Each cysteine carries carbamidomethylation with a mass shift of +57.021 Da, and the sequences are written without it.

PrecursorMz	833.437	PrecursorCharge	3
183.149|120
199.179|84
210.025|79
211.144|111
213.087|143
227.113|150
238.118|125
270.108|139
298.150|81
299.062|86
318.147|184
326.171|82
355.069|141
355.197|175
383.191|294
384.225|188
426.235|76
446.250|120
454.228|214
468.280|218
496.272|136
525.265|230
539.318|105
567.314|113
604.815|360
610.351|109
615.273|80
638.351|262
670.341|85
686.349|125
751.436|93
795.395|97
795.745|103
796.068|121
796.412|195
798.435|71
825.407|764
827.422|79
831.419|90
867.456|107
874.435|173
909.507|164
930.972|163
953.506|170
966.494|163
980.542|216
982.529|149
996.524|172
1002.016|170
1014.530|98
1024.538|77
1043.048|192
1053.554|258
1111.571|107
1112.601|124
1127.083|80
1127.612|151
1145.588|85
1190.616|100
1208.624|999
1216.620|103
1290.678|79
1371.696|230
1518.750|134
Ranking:
  LPDGLAALSAAFYPSAKPLSTEAAH	99%
Modifications: none; Chemical formula: C114H176N28O35; Calculated monoisotopic mass: 2497.2853 Da; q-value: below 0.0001; Taxon: Pseudomonas aeruginosa; Residues whose order the peaks leave open: S9-A10, P18-L19, S20-E22, A24-H25
Assignments: y2 = 227.113; y3 = 298.150; y6 = 615.273; y8 = 825.407; y9 = 953.506; y10 = 1024.538; y11 = 1111.571; y12 = 1208.624; y12^2+ = 604.815; y13 = 1371.696; y13^2+ = 686.349; y14 = 1518.750; y15^2+ = 795.395; y17^2+ = 874.435; y18^2+ = 930.972; y19^2+ = 966.494; y20^2+ = 1002.016; y24^3+ = 795.745; b2 = 211.144; b3 = 326.171; b4 = 383.191; b5 = 496.272; b6 = 567.314; b7 = 638.351; b8 = 751.436; b10 = 909.507; b11 = 980.542; b12 = 1127.612; b13 = 1290.678; y12-18 = 1190.616; a2 = 183.149; a4 = 355.197; a5 = 468.280; a6 = 539.318; a7 = 610.351; parent-18^3+ = 827.422; internal PD = 213.087; internal PDG = 270.108; internal PSAK = 384.225; internal PDGLA = 454.228; internal PDGLAA = 525.265

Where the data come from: Sample organism: Pseudomonas aeruginosa PAO1. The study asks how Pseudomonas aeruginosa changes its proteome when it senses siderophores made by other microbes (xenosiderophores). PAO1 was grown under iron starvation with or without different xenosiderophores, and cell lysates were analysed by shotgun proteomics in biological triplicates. Experimental condition: strain: PAO1; material: cell lysate; medium: iron-starvation medium. Proteolysis: trypsin. The instrument in this experiment was Q Exactive.